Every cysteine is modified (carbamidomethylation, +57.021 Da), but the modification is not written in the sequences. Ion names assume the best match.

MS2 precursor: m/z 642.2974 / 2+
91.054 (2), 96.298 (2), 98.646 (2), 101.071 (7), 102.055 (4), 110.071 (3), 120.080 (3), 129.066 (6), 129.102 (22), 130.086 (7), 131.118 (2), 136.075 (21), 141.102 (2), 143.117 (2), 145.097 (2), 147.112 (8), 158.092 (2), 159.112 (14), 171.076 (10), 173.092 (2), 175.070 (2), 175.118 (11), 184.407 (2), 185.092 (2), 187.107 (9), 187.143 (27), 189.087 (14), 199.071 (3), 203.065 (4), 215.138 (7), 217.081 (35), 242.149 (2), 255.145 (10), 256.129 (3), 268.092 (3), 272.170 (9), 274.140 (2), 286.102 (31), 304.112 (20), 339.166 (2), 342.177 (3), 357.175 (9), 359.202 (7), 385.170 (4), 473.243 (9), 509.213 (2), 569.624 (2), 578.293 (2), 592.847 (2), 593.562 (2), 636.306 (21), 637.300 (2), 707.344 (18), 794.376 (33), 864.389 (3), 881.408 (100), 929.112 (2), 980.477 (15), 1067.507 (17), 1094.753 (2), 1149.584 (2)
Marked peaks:
imm Y: 136.075
y1-NH3: 158.092
int. SV-CO: 159.112
int. SS: 175.070
y1: 175.118
int. SP: 185.092
int. SV: 187.107
a2: 189.087
b2-H2O: 199.071
int. DS: 203.065
b2: 217.081
y2-NH3: 255.145
int. SVS-H2O: 256.129
y2: 272.170
int. SVS: 274.140
b3-H2O: 286.102
b3: 304.112
y3-NH3: 342.177
y3: 359.202
b4-H2O: 385.170
y4: 473.243
y5: 636.306
y6: 707.344
y7: 794.376
y8: 881.408
y9: 980.477
y10: 1067.507
Proposed sequence: TDSVSSAYNSPR (99%)
Modifications: none | Monoisotopic mass: 1282.5790 Da | Explained intensity: 72% | Cleavages seen: 10 of 11 | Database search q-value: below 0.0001 | Protein: G-protein coupled receptors family 1 profile domain-containing protein (MEDL_5216, A0A8S3Q522) | Protein positions: 353-364

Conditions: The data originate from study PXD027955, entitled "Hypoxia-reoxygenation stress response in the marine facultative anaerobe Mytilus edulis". The sample material stems from Mytilus edulis. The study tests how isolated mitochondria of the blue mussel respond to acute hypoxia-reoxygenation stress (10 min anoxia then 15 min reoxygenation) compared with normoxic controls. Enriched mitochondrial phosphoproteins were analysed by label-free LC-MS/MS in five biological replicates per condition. Experimental condition: material: digestive gland mitochondria; extract: phosphoprotein enrichment; treatment: normoxic control. Enzyme used for proteolysis: trypsin. Instrument: Q Exactive.